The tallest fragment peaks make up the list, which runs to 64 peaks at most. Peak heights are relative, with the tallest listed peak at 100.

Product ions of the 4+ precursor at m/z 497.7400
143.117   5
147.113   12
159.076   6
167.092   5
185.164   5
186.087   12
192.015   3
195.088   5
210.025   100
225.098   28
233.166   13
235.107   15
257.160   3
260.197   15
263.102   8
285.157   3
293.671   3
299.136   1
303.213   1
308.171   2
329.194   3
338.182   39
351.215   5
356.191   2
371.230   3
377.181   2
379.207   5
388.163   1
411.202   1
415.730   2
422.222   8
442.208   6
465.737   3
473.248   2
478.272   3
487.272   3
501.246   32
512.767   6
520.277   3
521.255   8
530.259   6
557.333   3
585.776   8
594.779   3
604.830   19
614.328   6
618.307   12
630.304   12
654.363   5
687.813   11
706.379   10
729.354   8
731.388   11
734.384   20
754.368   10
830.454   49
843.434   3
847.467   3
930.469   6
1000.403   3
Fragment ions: 147.11 (y1 +K), 260.20 (y2 +L), 520.28 (y4 +ME), 706.38 (y6 +SV), 843.43 (y7 +H), 422.22 (y7(2+)), 930.47 (y8 +S), 465.74 (y8(2+)), 530.26 (y9(2+) +E), 594.78 (y10(2+) +E), 630.30 (y11(2+) +A), 687.81 (y12(2+) +D), 225.10 (b2 +SH), 338.18 (b3 +I), 501.25 (b4 +Y), 614.33 (b5 +L), 729.35 (b6 +D), 371.23 (y3-H2O), 521.26 (y9-H2O(2+)), 585.78 (y10-H2O(2+)), 473.25 (a4)
Top candidate: SHIYLDAEESHSVMELK [very strong, 99%]
Mods: none
Calculated monoisotopic mass: 1986.9357 Da
Error: -2.4 ppm
Explained intensity: 38%
Bond coverage: 13 of 16
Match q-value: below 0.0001
Organism: Caenorhabditis elegans
Precursor neutral mass: 1986.931 Da
Order taken from the database: S1-H2, S12-V13, M14-E15

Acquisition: Organism: Caenorhabditis elegans. About 4000 worms per sample lysed with a TissueLyser II, in-solution tryptic digestion, micro-SPE clean-up, LC-MS/MS on a Q Exactive. Enzyme: trypsin. Instrument used: Q Exactive.